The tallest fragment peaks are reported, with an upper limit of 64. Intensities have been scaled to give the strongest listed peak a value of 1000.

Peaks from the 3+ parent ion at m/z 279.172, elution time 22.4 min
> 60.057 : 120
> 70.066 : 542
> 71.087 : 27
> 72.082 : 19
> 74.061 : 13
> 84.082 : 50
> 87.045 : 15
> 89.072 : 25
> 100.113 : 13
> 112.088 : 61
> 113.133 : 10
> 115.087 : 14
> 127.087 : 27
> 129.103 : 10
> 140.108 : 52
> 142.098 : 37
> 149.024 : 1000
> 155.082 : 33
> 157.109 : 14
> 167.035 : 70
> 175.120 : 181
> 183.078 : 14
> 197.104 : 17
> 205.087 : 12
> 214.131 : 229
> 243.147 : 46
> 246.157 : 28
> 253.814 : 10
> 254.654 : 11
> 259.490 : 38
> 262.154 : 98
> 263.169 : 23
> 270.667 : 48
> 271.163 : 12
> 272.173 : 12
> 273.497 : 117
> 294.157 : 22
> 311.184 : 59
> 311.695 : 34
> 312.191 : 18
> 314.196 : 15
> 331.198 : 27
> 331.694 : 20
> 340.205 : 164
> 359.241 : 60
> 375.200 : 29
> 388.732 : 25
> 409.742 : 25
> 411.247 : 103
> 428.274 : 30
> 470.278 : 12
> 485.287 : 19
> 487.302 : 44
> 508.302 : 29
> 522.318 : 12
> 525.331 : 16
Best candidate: RGPPPRR, likely, 80%
Observed mass: 834.494 Da
Explained peaks: 70.066 -> imm(P), 112.088 -> imm(R-NH3), 127.087 -> internal GP-CO, 155.082 -> internal GP, 157.109 -> y1-H2O+, 175.120 -> y1+, 197.104 -> b2-NH3+, 214.131 -> b2+, 254.654 -> y4-NH3++, 263.169 -> y4++, 273.497 -> p-NH3+++, 294.157 -> b3-NH3+, 311.184 -> b3+, 311.695 -> y5++, 314.196 -> y2-NH3+, 331.198 -> b6++, 331.694 -> y6-NH3++, 340.205 -> y6++, 411.247 -> y3-NH3+, 428.274 -> y3+, 508.302 -> y4-NH3+, 525.331 -> y4+

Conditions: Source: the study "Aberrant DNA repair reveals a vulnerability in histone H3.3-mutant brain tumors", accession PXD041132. organism=Homo sapiens. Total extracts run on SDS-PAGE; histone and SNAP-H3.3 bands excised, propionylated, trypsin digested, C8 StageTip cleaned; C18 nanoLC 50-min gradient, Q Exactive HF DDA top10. Sample details: strain: U2OS; material: cells (histone gel bands from total extract). The proteins underwent trypsin digestion. Fragment spectra were generated by HCD and measured on Q Exactive HF.